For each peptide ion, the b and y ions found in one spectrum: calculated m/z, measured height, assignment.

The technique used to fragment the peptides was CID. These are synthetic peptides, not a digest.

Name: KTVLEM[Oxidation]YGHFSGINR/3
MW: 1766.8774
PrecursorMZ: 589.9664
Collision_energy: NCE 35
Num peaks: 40
175.12 2 y1
230.14 2 y4 2+
230.15 2 b2
286.18 1 b5 2+
289.16 1 y2
329.22 1 b3
347.19 1 y6 2+
402.25 2 y3
415.72 7 y7 2+
441.23 1 b7 2+
442.30 2 b4
444.23 1 y8 2+
459.27 7 y4
469.74 1 b8 2+
525.76 4 y9 2+
538.27 16 b9 2+
546.30 22 y5
571.34 7 b5
599.28 6 y10 2+
611.80 5 b10 2+
655.32 7 b11 2+
663.80 12 y11 2+
683.83 1 b12 2+
693.37 21 y6
720.34 28 y12 2+
740.37 1 b13 2+
769.87 47 y13 2+
797.39 3 b14 2+
820.40 100 y14 2+
830.43 4 y7
881.44 1 b7
887.45 3 y8
938.47 2 b8
1050.51 2 y9
1075.52 1 b9
1197.55 1 y10
1309.62 1 b11
1326.59 1 y11
1366.65 1 b12
1439.67 1 y12

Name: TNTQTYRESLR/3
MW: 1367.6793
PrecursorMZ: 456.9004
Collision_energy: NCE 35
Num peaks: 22
175.12 3 y1
188.12 1 y3 2+
216.10 15 b2
252.64 1 y4 2+
288.20 1 y2
317.15 2 b3
330.69 3 y5 2+
375.24 1 y3
412.22 8 y6 2+
433.21 3 b7 2+
445.20 100 b4
462.75 9 y7 2+
497.73 1 b8 2+
504.28 2 y4
526.78 23 y8 2+
546.25 1 b5
577.30 99 y9 2+
597.79 1 b10 2+
634.32 6 y10 2+
660.38 1 y5
709.32 1 b6
1081.49 1 b9

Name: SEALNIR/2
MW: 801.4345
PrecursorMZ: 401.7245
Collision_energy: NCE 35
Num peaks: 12
175.12 4 y1
217.08 46 b2
258.17 1 y4 2+
288.12 21 b3
288.20 21 y2
293.69 2 y5 2+
358.21 1 y6 2+
515.25 21 b5
515.33 21 y4
586.37 100 y5
628.33 1 b6
715.41 1 y6

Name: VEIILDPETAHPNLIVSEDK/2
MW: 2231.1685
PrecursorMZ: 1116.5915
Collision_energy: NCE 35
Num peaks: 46
342.20 4 b3
391.18 1 y3
455.29 9 b4
478.21 6 y4
568.37 2 b5
576.31 1 y10 2+
577.28 4 y5
611.82 1 y11 2+
658.35 1 b12 2+
662.35 1 y12 2+
683.40 8 b6
690.37 3 y6
715.37 1 b13 2+
771.91 1 b14 2+
775.40 41 y14 2+
780.45 1 b7
803.45 3 y7
832.91 5 y15 2+
877.99 1 b16 2+
889.45 10 y16 2+
909.49 2 b8
917.49 3 y8
921.50 1 b17 2+
945.99 8 y17 2+
1002.54 9 y18 2+
1010.54 2 b9
1014.55 45 y9
1043.54 1 b19 2+
1067.06 2 y19 2+
1081.58 6 b10
1151.61 16 y10
1218.64 23 b11
1222.64 7 y11
1315.69 1 b12
1323.69 8 y12
1429.73 1 b13
1452.73 3 y13
1542.82 4 b14
1549.79 100 y14
1655.90 7 b15
1664.81 18 y15
1754.97 10 b16
1777.90 8 y16
1842.00 1 b17
1890.98 1 y17
1971.04 2 b18

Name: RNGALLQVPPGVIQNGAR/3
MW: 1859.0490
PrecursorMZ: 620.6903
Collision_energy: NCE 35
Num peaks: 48
175.12 1 y1
200.11 1 b4 2+
209.11 1 y4 2+
246.16 2 y2
271.15 1 b2
273.14 1 y5 2+
303.18 1 y3
313.19 1 b6 2+
328.17 1 b3
377.22 5 b7 2+
379.22 1 y7 2+
399.21 2 b4
407.73 1 y8 2+
417.22 2 y4
426.76 31 b8 2+
456.26 3 y9 2+
475.28 10 b9 2+
504.78 100 y10 2+
512.29 3 b5
523.81 6 b10 2+
545.28 11 y5
552.32 4 b11 2+
554.32 7 y11 2+
601.85 32 b12 2+
625.38 2 b6
658.36 8 y6
658.40 8 b13 2+
674.89 2 y13 2+
722.43 6 b14 2+
731.43 4 y14 2+
753.44 11 b7
757.43 4 y7
766.95 3 y15 2+
779.45 3 b15 2+
795.46 3 y16 2+
807.96 20 b16 2+
814.45 5 y8
843.48 5 b17 2+
852.48 52 y17 2+
852.51 52 b8
911.51 6 y9
949.56 1 b9
1008.56 24 y10
1046.61 1 b10
1103.63 1 b11
1107.63 1 y11
1235.69 1 y12
1461.85 1 y14